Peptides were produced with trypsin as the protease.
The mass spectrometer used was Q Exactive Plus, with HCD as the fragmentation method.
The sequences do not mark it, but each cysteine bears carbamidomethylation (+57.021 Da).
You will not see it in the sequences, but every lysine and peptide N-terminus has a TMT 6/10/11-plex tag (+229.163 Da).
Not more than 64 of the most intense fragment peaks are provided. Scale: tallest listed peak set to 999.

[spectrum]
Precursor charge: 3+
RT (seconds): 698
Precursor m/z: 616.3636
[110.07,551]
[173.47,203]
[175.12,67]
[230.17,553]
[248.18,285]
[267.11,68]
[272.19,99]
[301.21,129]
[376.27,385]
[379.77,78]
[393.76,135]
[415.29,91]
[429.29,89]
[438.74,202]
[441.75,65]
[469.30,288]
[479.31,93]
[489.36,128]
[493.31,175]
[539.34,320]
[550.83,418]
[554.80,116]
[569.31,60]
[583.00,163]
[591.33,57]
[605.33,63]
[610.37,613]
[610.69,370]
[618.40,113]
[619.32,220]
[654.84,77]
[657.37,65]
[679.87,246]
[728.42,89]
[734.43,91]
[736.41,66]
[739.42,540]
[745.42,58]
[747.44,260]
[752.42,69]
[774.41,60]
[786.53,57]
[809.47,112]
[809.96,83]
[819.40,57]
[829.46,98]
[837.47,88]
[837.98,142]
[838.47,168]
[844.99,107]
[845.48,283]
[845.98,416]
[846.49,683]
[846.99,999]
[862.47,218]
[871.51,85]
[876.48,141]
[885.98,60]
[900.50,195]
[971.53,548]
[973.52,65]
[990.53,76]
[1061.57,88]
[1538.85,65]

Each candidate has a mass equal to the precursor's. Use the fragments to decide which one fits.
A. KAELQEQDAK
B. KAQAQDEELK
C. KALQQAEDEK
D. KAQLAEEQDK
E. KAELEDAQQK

The answer is B.

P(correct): 98%
Fragment ions:
tag ion 230.17
y1 376.27
b3²⁺ 393.76
b4²⁺ 429.29
y2 489.36
b5²⁺ 493.31
b6²⁺ 550.83
parent-NH3³⁺ 610.69
y3 618.40
b8²⁺ 679.87
b9²⁺ 736.41
y4 747.44
b3 786.53
y5 862.47
y6 990.53
y7 1061.57